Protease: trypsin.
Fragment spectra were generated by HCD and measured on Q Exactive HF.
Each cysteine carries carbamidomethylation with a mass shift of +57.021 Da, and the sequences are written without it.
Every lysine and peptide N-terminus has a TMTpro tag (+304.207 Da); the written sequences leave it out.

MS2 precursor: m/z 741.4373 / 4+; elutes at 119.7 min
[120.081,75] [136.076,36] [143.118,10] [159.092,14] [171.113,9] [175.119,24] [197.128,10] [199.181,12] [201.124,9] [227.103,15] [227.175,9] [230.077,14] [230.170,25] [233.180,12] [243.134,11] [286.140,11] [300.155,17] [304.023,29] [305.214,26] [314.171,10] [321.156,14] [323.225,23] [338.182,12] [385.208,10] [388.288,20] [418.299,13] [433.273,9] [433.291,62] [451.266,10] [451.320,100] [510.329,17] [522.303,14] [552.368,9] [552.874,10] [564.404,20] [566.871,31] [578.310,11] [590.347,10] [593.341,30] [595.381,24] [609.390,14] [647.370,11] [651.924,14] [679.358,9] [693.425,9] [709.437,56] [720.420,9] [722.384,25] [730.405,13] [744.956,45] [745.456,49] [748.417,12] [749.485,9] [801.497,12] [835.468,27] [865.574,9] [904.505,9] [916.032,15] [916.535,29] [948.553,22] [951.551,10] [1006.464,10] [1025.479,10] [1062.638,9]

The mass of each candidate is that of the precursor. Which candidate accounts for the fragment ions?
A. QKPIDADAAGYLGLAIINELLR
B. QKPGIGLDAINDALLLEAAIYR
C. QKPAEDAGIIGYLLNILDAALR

Choice B, QKPGIGLDAINDALLLEAAIYR. Matched b and y ions per candidate: 4 for A, 20 for B and 4 for C.

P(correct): 99%
Peaks accounted for: {"136.076": "Imm-Y", "143.118": "int(GI-CO)", "171.113": "int(GI)", "175.119": "y1+", "199.181": "int(LL-CO)", "227.175": "int(LL)", "230.077": "int(ND)", "243.134": "int(LE)", "286.140": "int(GLD)", "300.155": "int(LDA)", "305.214": "cleaved tag", "314.171": "int(LEA)", "321.156": "y2-NH3+", "338.182": "y2+", "385.208": "int(LEAA)", "433.273": "b1+", "433.291": "b2++", "451.266": "y3+", "510.329": "b4++", "522.303": "y4+", "566.871": "b5++", "593.341": "y5+", "595.381": "b6++", "651.924": "b7++", "709.437": "b8++", "722.384": "y6+", "744.956": "b9++", "745.456": "b9++ isotope", "801.497": "b10++", "835.468": "y7+", "865.574": "b2+", "916.032": "b12++", "916.535": "b12++ isotope", "948.553": "y8+", "951.551": "b13++"}